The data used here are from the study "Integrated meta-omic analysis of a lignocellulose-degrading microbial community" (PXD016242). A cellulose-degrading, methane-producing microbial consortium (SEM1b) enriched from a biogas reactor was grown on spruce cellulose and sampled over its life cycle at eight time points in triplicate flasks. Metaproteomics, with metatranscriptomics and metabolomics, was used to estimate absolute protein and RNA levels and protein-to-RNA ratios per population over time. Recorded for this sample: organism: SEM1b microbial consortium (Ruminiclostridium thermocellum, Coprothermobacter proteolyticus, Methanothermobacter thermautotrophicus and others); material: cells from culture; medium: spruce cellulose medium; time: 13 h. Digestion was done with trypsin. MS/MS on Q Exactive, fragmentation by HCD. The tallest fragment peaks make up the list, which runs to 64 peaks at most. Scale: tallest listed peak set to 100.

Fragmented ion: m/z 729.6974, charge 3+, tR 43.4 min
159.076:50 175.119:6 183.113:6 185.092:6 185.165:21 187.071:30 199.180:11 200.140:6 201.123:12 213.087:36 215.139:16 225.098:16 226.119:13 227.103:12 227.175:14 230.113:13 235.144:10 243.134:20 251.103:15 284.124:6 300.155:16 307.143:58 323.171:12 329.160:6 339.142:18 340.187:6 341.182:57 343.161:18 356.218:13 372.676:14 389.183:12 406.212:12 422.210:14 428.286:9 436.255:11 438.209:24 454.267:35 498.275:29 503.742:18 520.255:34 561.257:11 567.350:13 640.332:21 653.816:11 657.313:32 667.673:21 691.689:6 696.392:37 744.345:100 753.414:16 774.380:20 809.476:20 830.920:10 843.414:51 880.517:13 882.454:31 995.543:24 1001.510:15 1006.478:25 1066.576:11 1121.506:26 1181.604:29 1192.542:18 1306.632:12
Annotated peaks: y2 (307.143); y3 (406.212); y4 (520.255); y5 (657.313); y5(2+) (329.160); y6 (744.345); y6(2+) (372.676); y7 (843.414); y7(2+) (422.210); y8 (1006.478); y8(2+) (503.742); y9 (1121.506); y9(2+) (561.257); y10 (1192.542); y13(2+) (774.380); y14(2+) (830.920); y17(3+) (667.673); b2 (187.071); b3 (284.124); b6 (640.332); b7 (753.414); b8 (882.454); b9 (995.543); b9(2+) (498.275); b10 (1066.576); b11 (1181.604); y3-17 (389.183); a2 (159.076); int PD-28 (185.092); int IL-28 (199.180); int PD (213.087); int LE-28 (215.139); int SH (225.098); int IL (227.175); int LE (243.134); int LAD (300.155); int SHN (339.142); int PDK (341.182); int ILE (356.218); int VSHN (438.209); int PDKI (454.267); int PDKIL (567.350); int PDKILE (696.392)
Interpretation: DAPDKILELADYVSHNVC[Carbamidomethyl]K
Reliability: secure, 99%
Competing matches: none close
Modifications: carbamidomethylation on C18
Precursor mass error: +1.2 ppm
Bond coverage: 15 of 18
Measured neutral mass: 2186.070 Da
Stretches of unproven order: D1-A2, D4-K5, C18-K19